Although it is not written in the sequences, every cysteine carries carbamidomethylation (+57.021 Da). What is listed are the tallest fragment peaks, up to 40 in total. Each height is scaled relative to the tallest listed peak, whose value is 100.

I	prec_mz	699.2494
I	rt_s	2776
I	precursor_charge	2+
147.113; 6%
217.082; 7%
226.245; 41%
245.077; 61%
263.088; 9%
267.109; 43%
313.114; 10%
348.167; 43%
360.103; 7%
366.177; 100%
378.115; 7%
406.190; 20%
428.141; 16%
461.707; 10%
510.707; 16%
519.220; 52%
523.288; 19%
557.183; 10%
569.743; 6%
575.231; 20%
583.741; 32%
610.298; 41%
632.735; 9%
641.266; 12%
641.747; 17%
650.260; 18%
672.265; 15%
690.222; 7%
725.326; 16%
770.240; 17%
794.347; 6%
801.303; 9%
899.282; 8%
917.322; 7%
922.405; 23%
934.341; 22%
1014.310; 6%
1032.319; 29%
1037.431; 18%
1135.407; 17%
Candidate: HEVPFDS(ph)QDED
Match confidence: 0.99
Lower-ranked matches: -
Chemical formula: C55H77N14O27P; Theoretical neutral mass: 1396.4820 Da; Error: +1.6 ppm; Intensity explained: 71%; Bonds covered: 7 of 10; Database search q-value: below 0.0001; Neutral mass: 1396.484 Da; Order not shown by the fragments: H1-E2, P4-F5, S7-Q8
Fragment matches: [(263.088, "y2"), (378.115, "y3"), (1032.319, "y8"), (267.109, "b2"), (366.177, "b3"), (610.298, "b5"), (725.326, "b6"), (1135.407, "b9"), (632.735, "b10++"), (245.077, "y2-H2O"), (360.103, "y3-H2O"), (690.222, "y6-H3PO4"), (934.341, "y8-H3PO4"), (1014.310, "y8-H2O"), (348.167, "b3-H2O"), (794.347, "b7-H3PO4"), (922.405, "b8-H3PO4"), (461.707, "b8-H3PO4++"), (1037.431, "b9-H3PO4"), (519.220, "b9-H3PO4++"), (583.741, "b10-H3PO4++"), (650.260, "precursor-H3PO4++"), (770.240, "internal PFDS(ph)QD")]

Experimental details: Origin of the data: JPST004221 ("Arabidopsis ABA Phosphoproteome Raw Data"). The sample was obtained from Arabidopsis thaliana. Sample details: strain: Col-0; genotype: wild type; material: root; treatment: abscisic acid (ABA); dose: 50 µM; time: 0 min; extract: phosphopeptide enrichment (HAMMOC). Protease used: trypsin. Instrument used: Q Exactive. Fragmentation used: HCD.